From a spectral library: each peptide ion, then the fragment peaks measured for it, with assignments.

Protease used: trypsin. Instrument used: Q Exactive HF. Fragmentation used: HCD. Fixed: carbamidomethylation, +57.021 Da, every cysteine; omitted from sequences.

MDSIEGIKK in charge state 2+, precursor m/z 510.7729
104.05 = 82.8 [imm M]
129.10 = 42.2 [y1-H2O]
130.09 = 8.7 [y1-NH3]
136.08 = 12.6
147.11 = 27.6 [y1]
173.13 = 12.3
174.06 = 9.1
175.12 = 12.3
193.10 = 12.0
201.07 = 10.5
219.08 = 31.8 [a2]
221.09 = 6.9
247.07 = 62.6 [b2]
257.20 = 6.4 [y2-H2O]
275.21 = 33.2 [y2]
302.07 = 31.5
302.11 = 29.3
316.10 = 9.1 [b3-H2O]
334.10 = 12.4 [b3]
387.74 = 12.8 [y7++]
401.19 = 10.0
416.26 = 11.7
445.31 = 25.2 [y4]
478.27 = 31.2
484.27 = 39.7
493.27 = 25.0
574.36 = 41.8 [y5]
621.29 = 8.8
687.44 = 12.2 [y6]
720.36 = 8.0
774.47 = 80.6 [y7]
889.50 = 100.0 [y8]
Match confidence: 0.99

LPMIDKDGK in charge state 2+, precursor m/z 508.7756
102.06 = 3.4
129.10 = 20.9 [y1-H2O]
130.09 = 3.5 [y1-NH3]
136.08 = 23.5
140.07 = 3.8
143.12 = 5.9
147.11 = 4.7 [y1]
153.10 = 5.7
158.09 = 3.4
171.11 = 3.3
175.12 = 22.0
183.15 = 11.1 [a2]
185.09 = 4.5
189.09 = 4.0
201.11 = 23.0 [int(PM-CO)]
201.12 = 2.8
204.13 = 21.2 [y2]
211.14 = 12.8 [b2]
213.09 = 3.8
217.08 = 5.1
217.14 = 3.4
229.10 = 14.5 [int(PM)]
275.21 = 4.1
302.07 = 8.8
302.11 = 12.9
321.16 = 31.2
342.18 = 4.7 [b3]
400.85 = 2.7
403.71 = 3.9 [y7++]
408.22 = 3.9
443.23 = 13.7 [y8-H2O++]
447.26 = 5.3 [y4]
452.23 = 100.0 [y8++]
452.30 = 5.1
452.52 = 3.0
457.21 = 4.7 [int(PMID)]
473.25 = 5.5
491.26 = 4.5
499.77 = 5.1 [parent-H2O++]
540.24 = 2.8
561.78 = 3.7
562.28 = 18.7 [y5]
598.29 = 3.5
599.28 = 4.4
655.27 = 3.9
675.37 = 28.9 [y6]
700.33 = 6.1 [int(PMIDKD)]
748.42 = 4.7
806.40 = 34.2 [y7]
825.40 = 4.0
835.46 = 3.9
903.46 = 18.3 [y8]
Match confidence: 0.99

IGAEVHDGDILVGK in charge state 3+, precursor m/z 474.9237
101.07 = 10.1 [int(GA-CO)]
110.07 = 29.2 [imm H]
112.57 = 6.0
120.08 = 8.6
129.07 = 27.0 [int(GA)]
129.10 = 44.5 [y1-H2O]
130.09 = 9.4 [y1-NH3]
136.08 = 26.3
147.11 = 31.8 [y1]
148.53 = 7.4
170.85 = 7.0
171.11 = 31.7 [b2]
186.12 = 28.0 [y2-H2O]
193.10 = 13.0
195.43 = 6.3
204.13 = 100.0 [y2]
205.90 = 8.0
221.09 = 8.6
258.11 = 58.2 [int(GAE)]
260.19 = 6.7
302.09 = 65.2
303.20 = 53.7 [y3]
387.27 = 29.3
416.29 = 11.8 [y4]
477.25 = 32.2 [y9++]
494.24 = 8.1
526.79 = 15.9 [y10++]
529.37 = 13.3 [y5]
573.35 = 12.3
580.31 = 10.3
609.26 = 12.2
626.83 = 11.2 [y12++]
627.33 = 16.0 [y12++ iso1]
655.34 = 95.9 [y13++]
673.50 = 7.8
679.37 = 12.8
701.42 = 15.0 [y7]
749.23 = 7.3
781.30 = 12.6
816.44 = 26.9 [y8]
894.39 = 38.0 [b9]
953.50 = 47.6 [y9]
954.49 = 11.5
1007.48 = 52.8 [b10]
1106.54 = 28.5
Match confidence: 0.99

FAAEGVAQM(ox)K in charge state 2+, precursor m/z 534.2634
101.07 = 2.9 [imm Q]
103.05 = 2.3
110.07 = 3.0
120.08 = 100.0 [imm F]
120.79 = 2.5
129.10 = 14.9 [y1-H2O]
136.08 = 2.5
147.11 = 9.3 [y1]
155.12 = 3.3
159.08 = 3.2
159.11 = 2.0
165.45 = 2.1
173.09 = 8.2 [int(AE-CO)]
183.11 = 3.7
189.09 = 5.3
191.12 = 66.7 [a2]
200.14 = 36.2
201.09 = 11.5 [int(AE)]
217.08 = 3.0
219.11 = 70.2 [b2]
219.13 = 2.3
228.13 = 11.1 [int(GVA)]
246.86 = 2.4
258.11 = 4.4 [int(AEG)]
272.12 = 2.6 [int(AAE)]
290.15 = 18.2 [b3]
294.15 = 14.4 [y2]
302.09 = 18.5
347.13 = 2.3
356.19 = 4.1 [int(GVAQ)]
358.21 = 4.4 [y3-CH4SO]
404.19 = 3.2 [y3-H2O]
405.18 = 3.3 [y3-NH3]
422.21 = 4.6 [y3]
429.24 = 10.3 [y4-CH4SO]
446.72 = 3.7
460.27 = 2.8
461.26 = 2.5
476.21 = 2.7 [b5]
493.24 = 26.9 [y4]
500.24 = 7.1
525.77 = 3.2
585.34 = 16.9 [y6-CH4SO]
592.31 = 4.1 [y5]
613.33 = 9.9
646.34 = 3.4
649.34 = 39.8 [y6]
710.34 = 12.2
712.40 = 12.3
714.14 = 2.5
714.38 = 9.3 [y7-CH4SO]
760.37 = 2.4 [y7-H2O]
774.38 = 9.8 [b8]
778.37 = 12.3 [y7]
785.42 = 18.5 [y8-CH4SO]
811.34 = 2.3
823.43 = 8.1
840.46 = 14.1
849.41 = 38.9 [y8]
851.39 = 2.1
920.45 = 10.7 [y9]
1098.50 = 2.3
Match confidence: 0.99

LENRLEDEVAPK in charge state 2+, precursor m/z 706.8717
102.10 = 1.2
129.10 = 10.3 [y1-H2O]
129.95 = 2.2
130.09 = 1.6 [y1-NH3]
147.11 = 12.4 [y1]
149.35 = 1.2
169.10 = 1.7 [int(AP)]
226.15 = 12.6 [y2-H2O]
244.17 = 100.0 [y2]
244.19 = 1.9
291.74 = 1.4
302.07 = 7.5
302.11 = 3.3
315.20 = 21.4 [y3]
414.27 = 8.4 [y4]
423.27 = 1.3
428.21 = 2.5
500.24 = 1.8 [b8++]
503.05 = 1.5
543.31 = 11.4 [y5]
549.78 = 1.7 [b9++]
585.81 = 15.0 [y10++]
698.36 = 1.9 [parent-NH3++]
755.41 = 1.6 [b6]
870.43 = 18.5 [b7]
871.43 = 2.7
999.47 = 19.1 [b8]
1000.49 = 2.8
1070.53 = 1.9
1098.54 = 14.9 [b9]
1099.53 = 5.5
1141.58 = 11.5 [a10]
1169.58 = 62.8 [b10]
Match confidence: 0.99

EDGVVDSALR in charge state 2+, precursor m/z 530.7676
101.07 = 1.5
102.06 = 2.7 [a1]
120.08 = 2.6
129.10 = 23.4
130.09 = 3.0
136.08 = 8.1
138.06 = 15.5
143.12 = 2.2
147.11 = 10.6
155.08 = 1.9
157.13 = 3.4
171.11 = 1.8
175.12 = 11.9 [y1]
179.05 = 3.0
181.06 = 2.7
187.14 = 2.2
193.10 = 7.7
199.07 = 7.0
201.12 = 2.5
202.05 = 3.4
208.94 = 16.7
214.12 = 2.6
217.08 = 9.1 [a2]
219.08 = 2.7
227.07 = 19.1 [b2-H2O]
244.13 = 1.5
245.08 = 7.3 [b2]
256.09 = 7.7
272.12 = 1.7 [int(DGV)]
275.17 = 2.9
284.09 = 3.4 [b3-H2O]
288.20 = 1.6 [y2]
302.10 = 24.7 [b3]
303.18 = 2.1
313.19 = 1.8
317.22 = 2.6
337.15 = 41.3
346.21 = 3.1
355.16 = 47.5
355.21 = 1.7
359.24 = 1.8 [y3]
372.23 = 2.9
373.17 = 12.5 [a4]
383.15 = 20.7 [b4-H2O]
384.22 = 1.7
401.17 = 2.5 [b4]
416.26 = 8.6
446.27 = 38.1 [y4]
457.57 = 1.5
459.74 = 9.5
504.27 = 1.6
508.28 = 1.5
508.78 = 2.9
535.32 = 1.8
561.30 = 66.3 [y5]
598.77 = 1.6
650.35 = 3.4
660.37 = 100.0 [y6]
759.43 = 2.6 [y7]
764.39 = 16.2
796.46 = 1.9
816.46 = 21.7 [y8]
932.48 = 2.1
1018.62 = 1.9
Match confidence: 0.99